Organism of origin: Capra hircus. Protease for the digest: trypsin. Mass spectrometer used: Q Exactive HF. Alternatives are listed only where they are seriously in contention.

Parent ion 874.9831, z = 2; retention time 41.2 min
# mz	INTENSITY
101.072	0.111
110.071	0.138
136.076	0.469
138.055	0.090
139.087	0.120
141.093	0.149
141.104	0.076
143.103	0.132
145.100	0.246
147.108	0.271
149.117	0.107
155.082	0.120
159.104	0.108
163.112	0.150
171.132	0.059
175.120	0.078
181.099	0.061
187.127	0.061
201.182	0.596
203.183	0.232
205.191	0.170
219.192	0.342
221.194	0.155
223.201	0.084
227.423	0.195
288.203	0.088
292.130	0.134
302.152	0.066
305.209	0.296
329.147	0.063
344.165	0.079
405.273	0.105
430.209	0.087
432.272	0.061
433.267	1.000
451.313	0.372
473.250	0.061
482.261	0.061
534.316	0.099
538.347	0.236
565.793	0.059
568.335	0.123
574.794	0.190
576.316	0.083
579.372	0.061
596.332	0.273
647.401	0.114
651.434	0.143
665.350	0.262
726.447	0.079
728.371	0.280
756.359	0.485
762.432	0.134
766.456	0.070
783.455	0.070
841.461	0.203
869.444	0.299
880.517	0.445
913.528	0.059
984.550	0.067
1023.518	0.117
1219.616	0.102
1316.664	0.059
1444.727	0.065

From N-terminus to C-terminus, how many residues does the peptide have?
Its length is 9 residues.

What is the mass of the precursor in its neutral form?
In daltons, 1747.952, from (m/z − 1.00728) × 2.

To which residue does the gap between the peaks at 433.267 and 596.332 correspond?
The match is tyrosine (Y): gap 163.065, residue mass 163.063.

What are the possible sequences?
(+304.21)-QYC(+57.02)LPGFQK(+304.21)
Confidence: near certain, 99%

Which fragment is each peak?
| m/z | ion |
|---|---|
| 101.072 | imm(Q) |
| 136.076 | imm(Y) |
| 305.209 | tag ion |
| 405.273 | a1 |
| 433.267 | b1 |
| 451.313 | y1 |
| 568.335 | a2 |
| 579.372 | y2 |
| 596.332 | b2 |
| 726.447 | y3 |
| 728.371 | a3 |
| 756.359 | b3 |
| 783.455 | y4 |
| 869.444 | b4 |
| 880.517 | y5 |
| 1023.518 | b6 |

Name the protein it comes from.
Choline transporter-like protein (A0A8C2NMN7), residues 137 to 145; it is shared, with other genes numbering 3.

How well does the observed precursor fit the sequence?
A theoretical m/z of 874.9843 puts the error at -1.4 ppm.

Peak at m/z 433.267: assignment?
m/z: 433.267 | Ion: b1 | Description: the first residue (Q), charge 1+